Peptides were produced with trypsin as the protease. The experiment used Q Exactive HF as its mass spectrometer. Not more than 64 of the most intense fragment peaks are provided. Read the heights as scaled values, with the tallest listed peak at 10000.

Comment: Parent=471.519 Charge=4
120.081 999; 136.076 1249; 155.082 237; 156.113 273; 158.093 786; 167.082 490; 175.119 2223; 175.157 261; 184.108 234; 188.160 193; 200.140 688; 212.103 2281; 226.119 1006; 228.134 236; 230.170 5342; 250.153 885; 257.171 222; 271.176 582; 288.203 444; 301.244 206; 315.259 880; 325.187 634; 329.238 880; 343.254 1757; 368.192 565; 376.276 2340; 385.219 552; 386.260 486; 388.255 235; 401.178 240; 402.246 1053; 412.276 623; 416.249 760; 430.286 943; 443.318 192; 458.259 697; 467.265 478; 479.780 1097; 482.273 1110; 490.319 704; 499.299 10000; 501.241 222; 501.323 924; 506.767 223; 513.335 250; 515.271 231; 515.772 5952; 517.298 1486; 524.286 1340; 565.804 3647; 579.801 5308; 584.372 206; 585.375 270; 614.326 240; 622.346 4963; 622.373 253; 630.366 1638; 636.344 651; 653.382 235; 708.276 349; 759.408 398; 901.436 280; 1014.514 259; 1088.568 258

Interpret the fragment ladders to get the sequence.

At charge 4+, a precursor m/z of 471.519 gives a neutral mass of 1882.047 Da.

y series, read from the C-terminus, starting from water plus a proton (19.018):
y1 175.119: +156.101 = R
y2 288.203: +113.084 = L/I
y3 402.246: +114.043 = N
y4 499.299: +97.053 = P
From: last y ion; to: whole peptide (MH+); difference: 1383.76 = unidentified residues

We read the b series from the N-terminus, starting from a proton (1.007):
b1 343.254: +342.247 = L/I with the terminal +229.16
b2 430.286: +87.032 = S
b3 501.323: +71.037 = A
b4 630.366: +129.043 = E
b5 759.408: +129.042 = E

From b 759.408, y 499.299 and the neutral mass: 625.35 = unidentified residues

What the steps support is [TMT6plex]-LSAEE[625.35 Da]PNLR; they leave the rest open. L is written for L/I.

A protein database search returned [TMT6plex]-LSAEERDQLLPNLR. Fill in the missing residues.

625.35 Da is RDQLL, whose residues add up to 625.355.
Whole peptide: calculated 1882.048 Da, measured 1882.047.

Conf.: 99%
Identified fragments: 175.119 is y(1) | 288.203 is y(2) | 402.246 is y(3) | 499.299 is y(4) | 250.153 is y(4)^2+ | 343.254 is b(1) | 430.286 is b(2) | 501.323 is b(3) | 630.366 is b(4) | 759.408 is b(5) | 458.259 is b(6)^2+ | 515.772 is b(7)^2+ | 579.801 is b(8)^2+ | 636.344 is b(9)^2+ | 158.093 is y(1)-NH3 | 271.176 is y(2)-NH3 | 385.219 is y(3)-NH3 | 482.273 is y(4)-NH3 | 412.276 is b(2)-H2O | 506.767 is b(7)-H2O^2+ | 315.259 is a(1) | 467.265 is parent-NH3^4+ | 184.108 is int PN-CO | 200.140 is int NL-CO | 212.103 is int PN | 228.134 is int NL | 325.187 is int LPN | 401.178 is int ERD | 230.170 is intact tag